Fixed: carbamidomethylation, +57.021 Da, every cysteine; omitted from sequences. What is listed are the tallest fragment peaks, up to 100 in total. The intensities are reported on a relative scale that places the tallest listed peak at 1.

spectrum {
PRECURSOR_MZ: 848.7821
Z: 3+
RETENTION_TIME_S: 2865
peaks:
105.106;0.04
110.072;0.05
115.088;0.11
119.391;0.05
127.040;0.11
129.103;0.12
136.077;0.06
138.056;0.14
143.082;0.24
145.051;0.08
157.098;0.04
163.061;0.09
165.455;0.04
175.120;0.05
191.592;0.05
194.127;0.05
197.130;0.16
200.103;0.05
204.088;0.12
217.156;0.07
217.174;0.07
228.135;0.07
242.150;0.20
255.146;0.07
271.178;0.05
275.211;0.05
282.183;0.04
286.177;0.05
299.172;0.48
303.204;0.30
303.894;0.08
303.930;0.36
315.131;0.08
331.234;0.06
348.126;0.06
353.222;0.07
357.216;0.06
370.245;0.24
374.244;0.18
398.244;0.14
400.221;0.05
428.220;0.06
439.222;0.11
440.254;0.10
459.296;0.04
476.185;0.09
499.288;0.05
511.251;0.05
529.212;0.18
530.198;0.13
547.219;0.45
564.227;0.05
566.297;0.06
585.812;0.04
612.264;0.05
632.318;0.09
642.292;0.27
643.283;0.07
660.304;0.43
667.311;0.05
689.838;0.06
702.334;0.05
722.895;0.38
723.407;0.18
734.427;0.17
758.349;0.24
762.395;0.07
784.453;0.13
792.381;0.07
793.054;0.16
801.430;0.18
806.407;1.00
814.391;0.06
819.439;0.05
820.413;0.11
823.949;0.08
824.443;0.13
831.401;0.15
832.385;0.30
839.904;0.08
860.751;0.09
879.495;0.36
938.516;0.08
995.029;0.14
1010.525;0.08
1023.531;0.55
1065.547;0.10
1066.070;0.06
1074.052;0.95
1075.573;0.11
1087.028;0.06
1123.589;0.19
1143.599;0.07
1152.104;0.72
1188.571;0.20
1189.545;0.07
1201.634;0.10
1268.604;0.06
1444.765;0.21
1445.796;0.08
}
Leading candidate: AAVGVTGNDITTPPNKEPPPSPEKK (0.90)
Modified residues: none
Molecular formula: C111H182N30O38
Share of listed intensity explained: 40%
Backbone bonds with an ion: 10 of 24
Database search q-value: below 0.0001
Organism: Mus musculus
Residues the ladder does not order: N8-I10, P13-E17, P18-E23
Labelled peaks:
a2 115.088
y1-H2O 129.103
b2 143.082
int(AVG) 228.135
b3 242.150
a4 271.178
y2 275.211
b4 299.172
int(VGVT) 357.216
a5 370.245
b5 398.244
y8^2 440.254
b6 499.288
int(PPNKE) 566.297
y13^2 722.895
y23^3 801.430
y15^2 823.949
y8 879.495
y18^2 995.029
y19^2 1023.531
y20-NH3^2 1065.547
y20^2 1074.052
y21^2 1123.589
y22-NH3^2 1143.599
y22^2 1152.104
y23^2 1201.634
y13 1444.765

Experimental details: Species: Mus musculus. Recorded for this sample: genotype: wild type; health: healthy. Enzyme used for proteolysis: trypsin. Measured on Q Exactive HF-X (HCD).